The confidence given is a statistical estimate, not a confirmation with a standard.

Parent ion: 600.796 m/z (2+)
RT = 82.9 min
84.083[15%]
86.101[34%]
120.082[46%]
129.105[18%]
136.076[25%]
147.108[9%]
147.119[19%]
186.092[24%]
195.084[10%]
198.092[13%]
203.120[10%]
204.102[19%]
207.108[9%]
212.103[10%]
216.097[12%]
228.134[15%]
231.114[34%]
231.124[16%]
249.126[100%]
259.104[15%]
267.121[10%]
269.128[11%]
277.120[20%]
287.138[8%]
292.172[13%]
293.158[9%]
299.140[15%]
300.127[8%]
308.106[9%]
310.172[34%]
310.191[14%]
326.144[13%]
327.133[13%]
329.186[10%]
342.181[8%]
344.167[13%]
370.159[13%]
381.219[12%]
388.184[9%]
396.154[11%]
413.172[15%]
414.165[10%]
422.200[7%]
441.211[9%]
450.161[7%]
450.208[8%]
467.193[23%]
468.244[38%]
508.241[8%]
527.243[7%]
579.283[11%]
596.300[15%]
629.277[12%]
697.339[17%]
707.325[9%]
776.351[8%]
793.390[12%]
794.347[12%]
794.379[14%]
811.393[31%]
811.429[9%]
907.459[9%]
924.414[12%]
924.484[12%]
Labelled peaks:
* 310.172 = y2 +YK
* 381.219 = y3 +A
* 468.244 = y4 +S
* 596.300 = y5 +Q
* 697.339 = y6 +T
* 811.393 = y7 +N
* 924.484 = y8 +L
* 277.120 = b2 +EF
* 579.283 = y5-NH3
* 793.390 = y7-H2O
* 794.379 = y7-NH3
* 907.459 = y8-NH3
* 259.104 = b2-H2O
* 249.126 = a2
* 216.097 = internal NT
* 228.134 = internal LN
* 388.184 = internal TQSA
* 120.082 = immonium F
* 136.076 = immonium Y
Peptide call: EFLNTQSAYK 99%
Modifications: none
Molecular formula: C54H81N13O18
Calculated mass: 1199.5823 Da
Intensity explained: 44%
Bonds covered: 7 of 9
Organism: Helicobacter pylori
Order not fixed by the main ion series: E1-F2, Y9-K10

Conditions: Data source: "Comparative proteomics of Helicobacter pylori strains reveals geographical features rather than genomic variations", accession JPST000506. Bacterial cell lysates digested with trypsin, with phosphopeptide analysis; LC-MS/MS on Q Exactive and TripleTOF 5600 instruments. Digested with trypsin.